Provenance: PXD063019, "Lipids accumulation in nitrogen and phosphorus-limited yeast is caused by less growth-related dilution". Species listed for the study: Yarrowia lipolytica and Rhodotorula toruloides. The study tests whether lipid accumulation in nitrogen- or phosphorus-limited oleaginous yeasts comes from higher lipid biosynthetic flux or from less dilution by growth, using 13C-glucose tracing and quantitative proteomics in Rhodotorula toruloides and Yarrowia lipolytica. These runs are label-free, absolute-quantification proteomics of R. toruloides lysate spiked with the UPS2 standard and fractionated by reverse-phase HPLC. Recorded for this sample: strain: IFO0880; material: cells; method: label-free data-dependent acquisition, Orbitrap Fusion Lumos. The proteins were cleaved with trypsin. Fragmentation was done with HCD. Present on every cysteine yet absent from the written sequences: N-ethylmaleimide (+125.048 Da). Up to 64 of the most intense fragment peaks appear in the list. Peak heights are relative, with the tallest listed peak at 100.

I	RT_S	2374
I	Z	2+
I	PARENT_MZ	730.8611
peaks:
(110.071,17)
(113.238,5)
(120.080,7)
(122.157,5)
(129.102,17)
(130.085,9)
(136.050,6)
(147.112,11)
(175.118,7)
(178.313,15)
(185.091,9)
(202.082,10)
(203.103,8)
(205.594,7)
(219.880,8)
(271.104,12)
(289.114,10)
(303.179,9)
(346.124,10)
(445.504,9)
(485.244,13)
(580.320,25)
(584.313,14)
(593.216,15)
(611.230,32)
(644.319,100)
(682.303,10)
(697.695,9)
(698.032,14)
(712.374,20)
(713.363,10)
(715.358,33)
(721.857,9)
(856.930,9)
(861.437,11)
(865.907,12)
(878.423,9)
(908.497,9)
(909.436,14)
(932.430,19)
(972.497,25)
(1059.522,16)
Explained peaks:
175.12  y1
303.18  y2
644.32  y5
715.36  y6
972.50  y9
1059.52  y10
202.08  b2
289.11  b3
580.32  y5-64
908.50  y9-64
271.10  b3-18
721.86  parent-18(2+)
Peptide call: SNSLSGSLAPPM(ox)QR
Confidence: 99%
Other contenders: none in contention
Modified residues: oxidation on M12 | Monoisotopic mass: 1459.7089 Da | Explained intensity: 43% | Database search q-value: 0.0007 | Observed mass: 1459.708 Da | Order not shown by the fragments: S1-N2, G6-L8, P10-M12